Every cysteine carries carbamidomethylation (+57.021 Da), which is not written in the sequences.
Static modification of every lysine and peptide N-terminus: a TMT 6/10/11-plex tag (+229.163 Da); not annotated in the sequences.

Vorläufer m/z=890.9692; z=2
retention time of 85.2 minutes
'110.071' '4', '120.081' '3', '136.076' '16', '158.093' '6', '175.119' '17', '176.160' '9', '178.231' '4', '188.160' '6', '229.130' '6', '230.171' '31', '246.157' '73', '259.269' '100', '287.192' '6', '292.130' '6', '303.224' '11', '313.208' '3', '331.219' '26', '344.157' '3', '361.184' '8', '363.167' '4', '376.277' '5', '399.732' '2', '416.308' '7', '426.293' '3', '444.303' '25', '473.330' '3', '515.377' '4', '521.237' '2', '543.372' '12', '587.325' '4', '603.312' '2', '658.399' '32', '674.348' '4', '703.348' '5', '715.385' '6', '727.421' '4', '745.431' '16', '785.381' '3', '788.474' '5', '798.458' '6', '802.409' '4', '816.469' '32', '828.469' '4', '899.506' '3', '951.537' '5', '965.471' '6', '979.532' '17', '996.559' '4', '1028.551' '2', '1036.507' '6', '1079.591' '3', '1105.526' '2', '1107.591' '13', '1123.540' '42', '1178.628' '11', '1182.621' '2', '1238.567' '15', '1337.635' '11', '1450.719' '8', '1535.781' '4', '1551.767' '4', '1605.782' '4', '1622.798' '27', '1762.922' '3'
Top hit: TLVDSAYQAIEDAR 99%
Monoisotopic mass: 1779.9206 Da | Error: +1.8 ppm | Backbone bonds with an ion: 12 of 13 | Source protein: Uncharacterized protein YpzA (ypzA, O32007) | Taxon: Bacillus subtilis
Fragment matches: [(136.076, "imm. Y"), (158.093, "y1-NH3"), (175.119, "y1"), (229.130, "y2-NH3"), (230.171, "cleaved tag"), (246.157, "y2"), (292.130, "internal YQ"), (303.224, "a1"), (331.219, "b1"), (344.157, "y3-NH3"), (361.184, "y3"), (363.167, "internal AYQ"), (416.308, "a2"), (426.293, "b2-H2O"), (444.303, "b2"), (515.377, "a3"), (543.372, "b3"), (603.312, "y5"), (658.399, "b4"), (674.348, "y6"), (727.421, "b5-H2O"), (745.431, "b5"), (785.381, "y7-NH3"), (788.474, "a6"), (798.458, "b6-H2O"), (802.409, "y7"), (816.469, "b6"), (951.537, "a7"), (965.471, "y8"), (979.532, "b7"), (1036.507, "y9"), (1079.591, "a8"), (1105.526, "y10-H2O"), (1107.591, "b8"), (1123.540, "y10"), (1178.628, "b9"), (1238.567, "y11"), (1337.635, "y12"), (1450.719, "y13"), (1535.781, "b12")]

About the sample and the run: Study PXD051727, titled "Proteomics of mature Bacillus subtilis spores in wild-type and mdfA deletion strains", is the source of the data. organism=Bacillus subtilis PY79. Sample details: strain: PY79; material: mature spores; extract: high pH reversed-phase peptide fraction; fraction: 2. Protease used: trypsin. Recorded on Orbitrap Fusion.